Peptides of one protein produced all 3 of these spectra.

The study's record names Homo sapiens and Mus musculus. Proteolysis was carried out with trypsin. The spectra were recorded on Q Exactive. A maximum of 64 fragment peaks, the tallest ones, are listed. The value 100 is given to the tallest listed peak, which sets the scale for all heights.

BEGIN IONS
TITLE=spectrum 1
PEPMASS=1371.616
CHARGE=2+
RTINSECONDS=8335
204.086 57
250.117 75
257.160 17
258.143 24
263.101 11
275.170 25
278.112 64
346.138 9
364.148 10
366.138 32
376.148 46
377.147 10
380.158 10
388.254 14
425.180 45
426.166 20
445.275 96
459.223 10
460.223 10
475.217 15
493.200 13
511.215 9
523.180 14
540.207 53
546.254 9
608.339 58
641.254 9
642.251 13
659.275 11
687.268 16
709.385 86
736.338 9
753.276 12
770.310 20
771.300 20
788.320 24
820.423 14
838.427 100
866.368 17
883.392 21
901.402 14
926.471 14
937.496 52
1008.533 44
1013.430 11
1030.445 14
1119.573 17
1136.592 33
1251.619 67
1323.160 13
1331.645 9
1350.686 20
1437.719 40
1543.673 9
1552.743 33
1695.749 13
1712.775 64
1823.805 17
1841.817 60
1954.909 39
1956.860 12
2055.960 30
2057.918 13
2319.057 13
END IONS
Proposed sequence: NYFDFTLEC[+57.0215]DSVDQAVETYGLQK 99%
Peaks accounted for: 250.117 = a2+ | 257.160 = y2-H2O+ | 258.143 = y2-NH3+ | 263.101 = internal FD | 275.170 = y2+ | 278.112 = b2+ | 346.138 = internal DFT-H2O | 364.148 = internal DFT | 388.254 = y3+ | 425.180 = b3+ | 426.166 = internal YFD | 445.275 = y4+ | 511.215 = internal FDFT | 523.180 = b4-NH3+ | 540.207 = b4+ | 608.339 = y5+ | 687.268 = b5+ | 709.385 = y6+ | 770.310 = b6-H2O+ | 771.300 = b6-NH3+ | 788.320 = b6+ | 820.423 = y7-H2O+ | 838.427 = y7+ | 883.392 = b7-H2O+ | 901.402 = b7+ | 937.496 = y8+ | 1008.533 = y9+ | 1013.430 = b8-NH3+ | 1030.445 = b8+ | 1119.573 = y10-NH3+ | 1136.592 = y10+ | 1251.619 = y11+ | 1350.686 = y12+ | 1437.719 = y13+ | 1552.743 = y14+ | 1695.749 = y15-NH3+ | 1712.775 = y15+ | 1823.805 = y16-H2O+ | 1841.817 = y16+ | 1954.909 = y17+ | 2055.960 = y18+

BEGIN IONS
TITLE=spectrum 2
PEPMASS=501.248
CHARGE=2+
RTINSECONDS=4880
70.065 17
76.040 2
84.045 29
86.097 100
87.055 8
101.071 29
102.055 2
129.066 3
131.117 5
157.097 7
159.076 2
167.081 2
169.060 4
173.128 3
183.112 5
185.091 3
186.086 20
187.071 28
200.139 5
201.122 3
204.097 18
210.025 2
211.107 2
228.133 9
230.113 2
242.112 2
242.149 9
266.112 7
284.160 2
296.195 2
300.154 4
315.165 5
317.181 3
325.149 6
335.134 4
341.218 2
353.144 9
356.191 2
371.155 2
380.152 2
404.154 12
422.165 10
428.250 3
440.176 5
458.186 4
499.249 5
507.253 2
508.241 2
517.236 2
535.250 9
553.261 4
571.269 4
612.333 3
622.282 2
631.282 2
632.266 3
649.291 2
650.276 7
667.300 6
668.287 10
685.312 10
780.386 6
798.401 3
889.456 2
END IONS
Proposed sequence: EGPSSLNLQG 99%
Peaks accounted for: 70.065 = immonium P | 76.040 = y1+ | 84.045 = immonium E-H2O | 86.097 = immonium L/I | 87.055 = immonium N | 101.071 = immonium Q | 102.055 = a1+ | 157.097 = internal PS-CO | 159.076 = a2+ | 167.081 = internal PS-H2O | 169.060 = b2-H2O+ | 173.128 = internal SL-CO | 183.112 = internal SL-H2O | 185.091 = internal PS | 186.086 = y2-H2O+ | 187.071 = b2+ | 200.139 = internal LN-CO | 201.122 = internal SL | 204.097 = y2+ | 228.133 = internal LN | 242.112 = internal GPS | 242.149 = internal LQ | 266.112 = b3-H2O+ | 300.154 = y3-NH3+ | 315.165 = internal SLN | 317.181 = y3+ | 341.218 = internal LNL | 353.144 = b4-H2O+ | 356.191 = internal NLQ | 371.155 = b4+ | 428.250 = internal SLNL | 440.176 = b5-H2O+ | 458.186 = b5+ | 499.249 = internal PSSLN | 553.261 = b6-H2O+ | 571.269 = b6+ | 612.333 = internal PSSLNL | 667.300 = b7-H2O+ | 668.287 = b7-NH3+ | 685.312 = b7+ | 780.386 = b8-H2O+ | 798.401 = b8+

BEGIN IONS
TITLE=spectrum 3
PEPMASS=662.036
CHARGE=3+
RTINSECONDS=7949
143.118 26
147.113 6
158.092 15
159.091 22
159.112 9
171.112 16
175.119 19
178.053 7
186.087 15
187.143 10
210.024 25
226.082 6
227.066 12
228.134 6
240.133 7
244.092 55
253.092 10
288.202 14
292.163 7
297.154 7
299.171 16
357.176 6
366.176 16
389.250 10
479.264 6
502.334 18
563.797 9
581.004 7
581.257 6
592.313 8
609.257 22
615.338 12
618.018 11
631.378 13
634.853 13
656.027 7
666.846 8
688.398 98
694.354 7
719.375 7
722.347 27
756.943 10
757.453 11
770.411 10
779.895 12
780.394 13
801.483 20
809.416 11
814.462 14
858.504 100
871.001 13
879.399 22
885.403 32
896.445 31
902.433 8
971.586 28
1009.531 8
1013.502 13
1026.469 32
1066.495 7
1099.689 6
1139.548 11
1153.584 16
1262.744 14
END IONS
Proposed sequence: DQLDHIYKIGIGELITR 99%
Peaks accounted for: 143.118 = internal IG-CO | 158.092 = y1-NH3+ | 171.112 = internal IG | 175.119 = y1+ | 226.082 = b2-H2O+ | 227.066 = b2-NH3+ | 228.134 = internal GIG | 244.092 = b2+ | 253.092 = internal DH | 292.163 = internal YK | 357.176 = b3+ | 366.176 = internal LDH | 389.250 = y3+ | 479.264 = internal LDHI | 502.334 = y4+ | 563.797 = b9++ | 581.004 = y15+++ | 592.313 = b10++ | 609.257 = b5+ | 631.378 = y5+ | 656.027 = precursor-H2O+++ | 688.398 = y6+ | 694.354 = a6+ | 722.347 = b6+ | 756.943 = y13++ | 801.483 = y7+ | 814.462 = y14++ | 858.504 = y8+ | 871.001 = y15++ | 885.403 = b7+ | 971.586 = y9+ | 1013.502 = b8+ | 1099.689 = y10+ | 1262.744 = y11+
Probable co-eluting peptide: NALFC[+57.0215]LDSAWK, 2+, precursor 662.82. Ions: 147.113 = y1+ | 186.087 = b2+ | 299.171 = b3+ | 719.375 = y6+ | 879.399 = y7+ | 1026.469 = y8+ | 1139.548 = y9+

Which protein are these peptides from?
Clustered mitochondria protein homolog (Cluh, Q5SW19, Mus musculus).

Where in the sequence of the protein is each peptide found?
DQLDHIYKIGIGELITR (805-821), NYFDFTLECDSVDQAVETYGLQK (906-928), EGPSSLNLQG (1306-1315).

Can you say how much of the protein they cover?
The covered part amounts to 50 of 1315 residues (4%).